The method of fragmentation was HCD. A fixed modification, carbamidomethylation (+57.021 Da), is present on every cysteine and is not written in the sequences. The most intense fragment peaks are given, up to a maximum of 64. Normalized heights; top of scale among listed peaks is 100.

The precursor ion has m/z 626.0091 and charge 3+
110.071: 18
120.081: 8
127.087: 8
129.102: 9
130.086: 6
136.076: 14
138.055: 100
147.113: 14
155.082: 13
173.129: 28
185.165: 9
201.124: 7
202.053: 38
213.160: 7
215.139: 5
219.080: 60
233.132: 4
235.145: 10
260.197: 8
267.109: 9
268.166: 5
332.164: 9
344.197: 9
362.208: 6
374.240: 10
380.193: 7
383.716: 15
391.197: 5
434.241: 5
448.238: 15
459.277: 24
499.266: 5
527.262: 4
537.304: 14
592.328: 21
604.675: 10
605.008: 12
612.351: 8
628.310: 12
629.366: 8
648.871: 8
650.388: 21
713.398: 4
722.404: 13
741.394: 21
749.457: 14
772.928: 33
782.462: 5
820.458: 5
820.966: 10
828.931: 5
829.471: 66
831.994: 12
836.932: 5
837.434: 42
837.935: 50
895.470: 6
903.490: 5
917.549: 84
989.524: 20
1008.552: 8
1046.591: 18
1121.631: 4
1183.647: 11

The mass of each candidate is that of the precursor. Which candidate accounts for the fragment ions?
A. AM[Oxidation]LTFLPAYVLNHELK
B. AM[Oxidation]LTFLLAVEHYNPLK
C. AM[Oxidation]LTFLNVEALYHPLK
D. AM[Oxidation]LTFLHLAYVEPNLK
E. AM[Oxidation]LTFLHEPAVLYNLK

E fits best.

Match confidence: secure, 99%
Assignments: y1 (147.113); y2 (260.197); y3 (374.240); y4 (537.304); y5 (650.388); y6 (749.457); y8 (917.549); y8++ (459.277); y9 (1046.591); y10 (1183.647); y10++ (592.328); y11++ (648.871); y12++ (722.404); y13++ (772.928); y14++ (829.471); b2 (219.080); b3 (332.164); y1-H2O (129.102); y1-NH3 (130.086); y12-H2O++ (713.398); y14-H2O++ (820.458); b2-CH4SO (155.082); b3-CH4SO (268.166); b6-CH4SO (629.366); b8-CH4SO (895.470); precursor-CH4SO+++ (604.675); VL-CO internal (185.165); VL internal (213.160); LT internal (215.139); HE internal (267.109); LTF-H2O internal (344.197); LTF internal (362.208); LHE internal (380.193); LYN internal (391.197); TFLH internal (499.266); FLHE internal (527.262); H immonium (110.071); F immonium (120.081); Y immonium (136.076); precursor-CH4SO+++ iso1 (605.008); y14-H2O++ iso1 (820.966)